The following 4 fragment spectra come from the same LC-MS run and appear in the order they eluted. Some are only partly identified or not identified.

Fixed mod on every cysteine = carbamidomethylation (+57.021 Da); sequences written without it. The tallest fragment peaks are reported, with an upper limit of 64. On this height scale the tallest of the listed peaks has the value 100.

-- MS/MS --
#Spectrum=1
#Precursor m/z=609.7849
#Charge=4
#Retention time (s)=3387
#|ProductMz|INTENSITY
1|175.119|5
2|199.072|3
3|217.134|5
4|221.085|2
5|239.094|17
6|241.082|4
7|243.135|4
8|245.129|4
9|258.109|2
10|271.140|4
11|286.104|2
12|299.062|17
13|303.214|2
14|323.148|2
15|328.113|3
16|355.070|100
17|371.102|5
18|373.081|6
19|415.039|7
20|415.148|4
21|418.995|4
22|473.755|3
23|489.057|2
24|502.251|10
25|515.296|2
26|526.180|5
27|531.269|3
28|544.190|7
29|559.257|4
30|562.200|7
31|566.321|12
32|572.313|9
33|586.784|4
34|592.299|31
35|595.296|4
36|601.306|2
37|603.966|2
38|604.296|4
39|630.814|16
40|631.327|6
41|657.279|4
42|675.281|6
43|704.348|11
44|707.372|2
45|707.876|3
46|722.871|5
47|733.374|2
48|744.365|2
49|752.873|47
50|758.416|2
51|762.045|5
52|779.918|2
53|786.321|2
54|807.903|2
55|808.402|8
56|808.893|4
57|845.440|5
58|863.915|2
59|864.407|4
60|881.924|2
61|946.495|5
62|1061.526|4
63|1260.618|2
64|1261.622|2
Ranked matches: {"EESSELEQPFAQDTSSVGPDRK": "99%"}
Chemical formula: C101H158N28O42
Residues whose order the peaks leave open: E1-E5, E7-Q8, S16-V17, P19-D20, R21-K22
Ion assignments: 241.082 [b2-H2O], 303.214 [y2], 328.113 [b3-H2O], 415.148 [b4-H2O], 473.755 [y9++], 502.251 [y14+++], 515.296 [y4], 531.269 [y10++], 544.190 [b5-H2O], 562.200 [b5], 572.313 [y5], 586.784 [y11-NH3++], 595.296 [y11++], 630.814 [y12++], 657.279 [b6-H2O], 675.281 [b6], 704.348 [y13++], 744.365 [y14-NH3++], 752.873 [y14++], 758.416 [y7], 786.321 [b7-H2O], 807.903 [y15-H2O++], 845.440 [y8], 946.495 [y9], 1061.526 [y10], 1260.618 [y12], 1261.622 [y12 isotope]

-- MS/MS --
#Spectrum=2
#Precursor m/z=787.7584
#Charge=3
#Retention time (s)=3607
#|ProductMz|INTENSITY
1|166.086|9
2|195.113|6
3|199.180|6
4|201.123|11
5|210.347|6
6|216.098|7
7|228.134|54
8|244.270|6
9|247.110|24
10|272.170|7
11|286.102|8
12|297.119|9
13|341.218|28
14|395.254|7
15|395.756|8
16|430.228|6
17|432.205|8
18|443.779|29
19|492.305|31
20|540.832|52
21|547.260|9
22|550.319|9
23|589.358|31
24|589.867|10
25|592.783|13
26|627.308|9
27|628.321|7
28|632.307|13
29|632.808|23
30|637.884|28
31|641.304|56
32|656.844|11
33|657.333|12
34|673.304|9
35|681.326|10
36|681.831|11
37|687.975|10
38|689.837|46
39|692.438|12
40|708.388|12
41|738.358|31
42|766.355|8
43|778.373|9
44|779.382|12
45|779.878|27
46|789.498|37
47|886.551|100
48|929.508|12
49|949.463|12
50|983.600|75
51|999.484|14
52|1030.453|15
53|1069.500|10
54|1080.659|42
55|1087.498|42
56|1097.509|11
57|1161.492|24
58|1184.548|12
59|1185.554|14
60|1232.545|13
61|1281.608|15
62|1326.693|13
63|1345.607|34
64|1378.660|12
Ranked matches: {"LSSSESPQRDPPPPPPPPPLLR": "90%"}
Chemical formula: C106H169N29O32
Residues whose order the peaks leave open: L1-S2, S3-E5, S6-D10, P17-R22
Ion assignments: 195.113 [internal PP], 201.123 [b2], 395.254 [y7++], 443.779 [y8++], 492.305 [y9++], 540.832 [y10++], 589.358 [y11++], 592.783 [b11++], 632.307 [b12-H2O++], 637.884 [y12++], 641.304 [b12++], 681.326 [b13-NH3++], 681.831 [b13-NH3++ isotope], 689.837 [b13++], 692.438 [y6], 738.358 [b14++], 778.373 [b15-NH3++], 789.498 [y7], 886.551 [y8], 929.508 [y17++], 983.600 [y9], 1069.500 [b10-H2O], 1080.659 [y10], 1087.498 [b10], 1184.548 [b11], 1185.554 [b11 isotope], 1281.608 [b12], 1378.660 [b13]

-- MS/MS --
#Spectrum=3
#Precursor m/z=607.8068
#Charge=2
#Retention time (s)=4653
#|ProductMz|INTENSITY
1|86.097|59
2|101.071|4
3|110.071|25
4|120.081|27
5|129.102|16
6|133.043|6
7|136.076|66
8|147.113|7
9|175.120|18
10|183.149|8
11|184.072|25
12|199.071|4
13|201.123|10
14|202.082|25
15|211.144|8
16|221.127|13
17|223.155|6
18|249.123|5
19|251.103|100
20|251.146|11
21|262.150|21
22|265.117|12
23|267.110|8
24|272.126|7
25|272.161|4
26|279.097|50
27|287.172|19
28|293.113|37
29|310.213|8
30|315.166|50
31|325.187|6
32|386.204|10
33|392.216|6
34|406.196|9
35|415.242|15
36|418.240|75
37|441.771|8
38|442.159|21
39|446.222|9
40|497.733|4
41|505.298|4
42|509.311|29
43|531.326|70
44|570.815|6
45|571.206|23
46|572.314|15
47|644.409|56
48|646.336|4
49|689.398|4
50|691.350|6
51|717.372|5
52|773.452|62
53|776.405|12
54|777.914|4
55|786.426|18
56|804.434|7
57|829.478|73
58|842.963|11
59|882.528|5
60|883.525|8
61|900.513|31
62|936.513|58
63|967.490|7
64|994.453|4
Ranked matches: no reliable match

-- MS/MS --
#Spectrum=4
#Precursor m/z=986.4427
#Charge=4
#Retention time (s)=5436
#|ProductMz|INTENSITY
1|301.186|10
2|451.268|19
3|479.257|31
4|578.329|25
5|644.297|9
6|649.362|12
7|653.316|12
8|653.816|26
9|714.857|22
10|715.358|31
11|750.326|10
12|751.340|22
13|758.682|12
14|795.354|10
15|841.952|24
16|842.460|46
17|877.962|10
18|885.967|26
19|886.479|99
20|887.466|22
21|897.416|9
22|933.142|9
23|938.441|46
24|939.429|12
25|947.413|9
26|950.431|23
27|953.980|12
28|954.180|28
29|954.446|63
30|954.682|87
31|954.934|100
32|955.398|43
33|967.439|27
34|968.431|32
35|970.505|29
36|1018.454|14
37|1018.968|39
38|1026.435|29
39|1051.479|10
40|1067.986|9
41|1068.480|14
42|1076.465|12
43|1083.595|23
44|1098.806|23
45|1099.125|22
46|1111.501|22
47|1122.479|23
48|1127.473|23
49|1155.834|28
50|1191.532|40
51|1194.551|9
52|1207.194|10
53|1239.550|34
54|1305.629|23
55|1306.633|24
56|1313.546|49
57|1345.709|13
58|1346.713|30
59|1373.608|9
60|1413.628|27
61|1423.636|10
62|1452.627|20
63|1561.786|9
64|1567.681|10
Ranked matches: {"AGPPGVVACTEGTTYVCSVCPAKFDQIEQFNDHMR with an M+1 precursor": "90%"}
Chemical formula: C168H257N47O55S4
Residues whose order the peaks leave open: A1-G2, G5-V6, C9-E11, T13-V16, P21-I27, Q29-R35
Ion assignments: 451.268 [a6], 479.257 [b6], 578.329 [b7], 649.362 [b8], 938.441 [y15++], 947.413 [y7], 954.180 [y33++++], 968.431 [y24+++], 1018.454 [y16++], 1067.986 [y17++], 1068.480 [y17++ isotope], 1076.465 [y8], 1111.501 [y18++], 1191.532 [y19++], 1207.194 [y31+++], 1239.550 [y32+++], 1423.636 [y23++]

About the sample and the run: The sample comes from Homo sapiens. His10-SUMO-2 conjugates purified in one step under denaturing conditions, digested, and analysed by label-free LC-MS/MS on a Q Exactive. Recorded for this sample: strain: U2OS; treatment: hydroxyurea; time: 2 h; extract: His10-SUMO-2 conjugate purification (denaturing). The protein sample was treated with trypsin for digestion. Fragmentation | HCD.